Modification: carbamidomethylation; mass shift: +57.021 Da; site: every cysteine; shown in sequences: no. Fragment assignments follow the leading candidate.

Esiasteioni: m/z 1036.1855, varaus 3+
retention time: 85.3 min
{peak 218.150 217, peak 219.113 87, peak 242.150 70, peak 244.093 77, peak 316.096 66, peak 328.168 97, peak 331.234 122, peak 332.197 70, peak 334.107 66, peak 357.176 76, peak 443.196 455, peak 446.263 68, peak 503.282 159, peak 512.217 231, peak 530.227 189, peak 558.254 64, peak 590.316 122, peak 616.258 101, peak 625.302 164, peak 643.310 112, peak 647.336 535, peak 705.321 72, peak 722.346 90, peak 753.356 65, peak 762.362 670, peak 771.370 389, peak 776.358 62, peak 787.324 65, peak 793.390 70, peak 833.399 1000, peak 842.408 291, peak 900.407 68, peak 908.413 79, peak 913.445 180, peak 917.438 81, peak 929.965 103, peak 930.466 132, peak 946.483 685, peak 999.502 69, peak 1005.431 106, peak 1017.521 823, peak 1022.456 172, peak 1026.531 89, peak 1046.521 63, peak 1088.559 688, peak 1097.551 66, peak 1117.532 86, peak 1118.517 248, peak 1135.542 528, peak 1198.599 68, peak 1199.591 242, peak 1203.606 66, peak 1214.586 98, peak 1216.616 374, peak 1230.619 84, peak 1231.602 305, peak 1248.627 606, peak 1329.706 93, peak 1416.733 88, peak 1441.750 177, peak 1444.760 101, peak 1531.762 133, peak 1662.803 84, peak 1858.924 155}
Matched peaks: 218.150: y2+ | 331.234: y3+ | 446.263: y4+ | 503.282: y5+ | 590.316: y6+ | 647.336: y7+ | 762.362: y8+ | 833.399: y9+ | 946.483: y10+ | 1017.521: y11+ | 1088.559: y12+ | 1216.616: y13+ | 1329.706: y14+ | 1416.733: y15+ | 1531.762: y16+ | 1662.803: y17+ | 1858.924: y19+ | 929.965: y19++ | 219.113: b2+ | 332.197: b3+ | 722.346: b6+ | 793.390: b7+ | 908.413: b8+ | 1022.456: b9+ | 1135.542: b10+ | 1248.627: b11+ | 1444.760: b13+ | 999.502: y11-H2O+ | 1198.599: y13-H2O+ | 1199.591: y13-NH3+ | 558.254: b5-NH3+ | 705.321: b6-NH3+ | 776.358: b7-NH3+ | 1005.431: b9-NH3+ | 1117.532: b10-H2O+ | 1118.517: b10-NH3+ | 1230.619: b11-H2O+ | 1231.602: b11-NH3+ | 242.150: internal LQ | 244.093: internal EN | 316.096: internal MDS-H2O | 328.168: internal PVM | 334.107: internal MDS | 357.176: internal IEN | 443.196: internal PVMD | 530.227: internal PVMDS | 643.310: internal PVMDSL | 930.466: y19++ 13C
Interpretation: FAIENFADNLLPVMDSLQAALADGSGDIAK
Conf.: 99%
Not ruled out: none in contention
PTMs: none; Formula: C137H216N34O46S; Precursor error: +0.6 ppm; Matched intensity: 83%; Neutral mass: 3105.535 Da; Stretches of unproven order: F1-A2, E4-F6, P12-V13, A29-K30

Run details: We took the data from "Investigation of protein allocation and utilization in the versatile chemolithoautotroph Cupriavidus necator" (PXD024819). In terms of species, the sample is from Cupriavidus necator H16. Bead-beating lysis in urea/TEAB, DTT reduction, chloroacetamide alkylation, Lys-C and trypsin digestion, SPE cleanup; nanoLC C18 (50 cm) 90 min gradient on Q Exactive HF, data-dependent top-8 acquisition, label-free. Experimental condition: strain: H16 (DSM 428); genome: GCA_000009285.2; material: whole cells; setting: chemostat steady state; medium: minimal medium, ammonium limitation (fructose carbon source); dilution rate: 0.20 per hour. Digestion enzyme: trypsin. Spectra from Q Exactive HF, fragmentation method HCD.